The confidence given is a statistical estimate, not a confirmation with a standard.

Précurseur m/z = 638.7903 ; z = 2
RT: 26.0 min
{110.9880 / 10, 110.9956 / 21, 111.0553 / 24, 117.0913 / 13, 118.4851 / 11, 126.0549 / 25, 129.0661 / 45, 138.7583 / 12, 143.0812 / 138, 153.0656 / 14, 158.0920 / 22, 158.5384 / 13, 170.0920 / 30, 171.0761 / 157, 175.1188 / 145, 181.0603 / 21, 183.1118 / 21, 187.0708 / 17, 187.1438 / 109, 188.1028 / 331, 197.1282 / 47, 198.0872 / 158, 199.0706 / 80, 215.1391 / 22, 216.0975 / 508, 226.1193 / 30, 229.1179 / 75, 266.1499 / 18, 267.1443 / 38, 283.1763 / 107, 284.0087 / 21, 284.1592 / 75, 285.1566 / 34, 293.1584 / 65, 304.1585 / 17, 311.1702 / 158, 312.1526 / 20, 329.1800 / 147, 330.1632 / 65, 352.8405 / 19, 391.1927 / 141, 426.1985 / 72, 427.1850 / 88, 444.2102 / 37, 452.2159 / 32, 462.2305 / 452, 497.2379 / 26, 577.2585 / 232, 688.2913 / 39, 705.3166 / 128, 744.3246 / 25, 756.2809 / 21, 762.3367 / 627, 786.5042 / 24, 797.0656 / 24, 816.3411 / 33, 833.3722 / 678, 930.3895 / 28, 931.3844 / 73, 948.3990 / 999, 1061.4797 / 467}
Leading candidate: NTLN[+0.9840]AGQDASER (almost certain)
Molecular formula: C49H81N17O23
Monoisotopic mass: 1275.5691 Da
Error: -2.4 ppm
Intensity explained: 85%
Backbone bonds with an ion: 10 of 11
Protein match: Transmembrane protein 171 (TMEM171, Q8WVE6)
Fragment ions: int AG 129.0661 | y1-NH3 158.0920 | y1 175.1188 | int N[+0.9840]A 187.0708 | int TL-CO 187.1438 | a2 188.1028 | int TL-H2O 197.1282 | b2-H2O 198.0872 | b2-NH3 199.0706 | int TL 215.1391 | b2 216.0975 | int LN[+0.9840] 229.1179 | y2 304.1585 | b3-H2O 311.1702 | b3-NH3 312.1526 | b3 329.1800 | int TLN[+0.9840] 330.1632 | y3 391.1927 | b4-H2O 426.1985 | b4-NH3 427.1850 | b4 444.2102 | y4 462.2305 | b5-H2O 497.2379 | y5 577.2585 | y6-NH3 688.2913 | y6 705.3166 | y7-H2O 744.3246 | y7 762.3367 | y8-NH3 816.3411 | y8 833.3722 | y9-H2O 930.3895 | y9 948.3990 | y10 1061.4797

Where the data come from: organism=Homo sapiens. The proteins were cleaved with trypsin. Which fragmentation method? HCD.